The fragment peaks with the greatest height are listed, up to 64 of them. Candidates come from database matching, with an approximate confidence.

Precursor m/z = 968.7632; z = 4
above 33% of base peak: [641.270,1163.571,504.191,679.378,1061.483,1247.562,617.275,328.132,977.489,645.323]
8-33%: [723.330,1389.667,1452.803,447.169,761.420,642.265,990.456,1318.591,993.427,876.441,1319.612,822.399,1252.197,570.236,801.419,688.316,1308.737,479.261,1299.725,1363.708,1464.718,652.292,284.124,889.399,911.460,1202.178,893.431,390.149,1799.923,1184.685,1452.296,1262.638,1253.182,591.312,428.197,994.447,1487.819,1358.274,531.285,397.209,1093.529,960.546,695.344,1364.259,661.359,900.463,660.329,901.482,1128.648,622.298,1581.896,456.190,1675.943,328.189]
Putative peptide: C(pyrocam)ALQNAASVAGMVLTTQAIVVDKPKPKAPAAAAPEGLMV
Assignment confidence: weak, 40%
Could also be: other (weak, 60%)
Observed mass: 3871.024 Da
Labelled peaks: 284.124 int. PEG; 328.132 b3; 397.209 int. PEGL; 428.197 a4; 456.190 b4; 479.261 int. PAAAAP; 570.236 b5; 641.270 b6; 645.323 y6; 911.460 y10-H2O; 1252.197 y25^2; 1299.725 y26-H2O^2; 1308.737 y26^2; 1358.274 y27^2; 1452.296 y29^2; 1452.803 y29^2 isotope; 1487.819 y30^2; 1675.943 y17

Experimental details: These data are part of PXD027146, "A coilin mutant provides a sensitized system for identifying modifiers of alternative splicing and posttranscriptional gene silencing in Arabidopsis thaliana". The sample was prepared from Arabidopsis thaliana. Conditions of this sample: strain: Col-0; material: seedlings; time: 2 weeks old. The peptides result from digestion with trypsin. The measurements used Q Exactive as the mass spectrometer and HCD for fragmentation.